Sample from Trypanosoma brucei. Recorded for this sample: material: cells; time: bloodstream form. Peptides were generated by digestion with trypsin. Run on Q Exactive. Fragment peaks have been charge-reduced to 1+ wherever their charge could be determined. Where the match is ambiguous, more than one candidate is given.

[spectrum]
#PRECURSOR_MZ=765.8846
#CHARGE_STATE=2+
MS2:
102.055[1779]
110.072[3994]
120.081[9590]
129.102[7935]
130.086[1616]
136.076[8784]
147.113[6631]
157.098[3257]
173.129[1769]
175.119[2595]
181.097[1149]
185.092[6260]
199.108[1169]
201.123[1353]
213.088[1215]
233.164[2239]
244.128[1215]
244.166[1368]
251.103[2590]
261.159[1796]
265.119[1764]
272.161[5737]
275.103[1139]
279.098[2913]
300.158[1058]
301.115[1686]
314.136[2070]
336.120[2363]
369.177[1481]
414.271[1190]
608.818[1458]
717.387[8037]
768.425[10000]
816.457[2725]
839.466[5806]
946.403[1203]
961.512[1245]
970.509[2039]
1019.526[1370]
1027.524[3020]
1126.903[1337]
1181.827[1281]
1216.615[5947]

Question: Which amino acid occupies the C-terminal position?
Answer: Lysine (K).

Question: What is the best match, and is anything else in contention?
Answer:
#1 IFNEGMAPEQGPLK, almost certain

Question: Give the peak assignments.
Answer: y_1 +K 147.113, y_4 +GPL 414.271, y_7 +PEQ 768.425, y_8 +A 839.466, y_9 +M 970.509, y_10 +G 1027.524, b_2 +IF 261.159, y_1-H2O 129.102, y_1-NH3 130.086, a_2 233.164, int. NEG 301.115, imm. E 102.055, imm. F 120.081

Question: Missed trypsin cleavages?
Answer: Missed cleavages: none.